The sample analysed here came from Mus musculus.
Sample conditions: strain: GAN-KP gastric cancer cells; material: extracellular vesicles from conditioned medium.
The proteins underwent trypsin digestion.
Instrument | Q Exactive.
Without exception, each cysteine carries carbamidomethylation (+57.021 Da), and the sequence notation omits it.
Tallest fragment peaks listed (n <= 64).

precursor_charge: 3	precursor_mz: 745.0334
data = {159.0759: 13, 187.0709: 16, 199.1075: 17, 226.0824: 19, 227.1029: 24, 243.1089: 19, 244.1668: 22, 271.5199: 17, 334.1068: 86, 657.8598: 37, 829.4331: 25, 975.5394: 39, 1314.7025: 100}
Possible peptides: {"DAM(+15.99)LENQTPELFQDVNKPK": "90%"}
PTMs: oxidation on M3
Theoretical neutral mass: 2232.0732 Da
Precursor error: +2.3 ppm
Bond coverage: 6 of 18
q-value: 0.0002
From protein: Fatty acid synthase (Fasn, P19096)
Residues: 1970-1988
Residues whose order the peaks leave open: D1-A2, L4-E5, N6-T8, P9-L11, F12-K17, P18-K19
Peak annotations:
m/z 159.0759: a2
m/z 187.0709: b2
m/z 199.1075: int. TP
m/z 227.1029: int. PE
m/z 243.1089: int. NQ
m/z 244.1668: y2
m/z 334.1068: b3
m/z 657.8598: y11++
m/z 829.4331: y14++
m/z 975.5394: y8
m/z 1314.7025: y11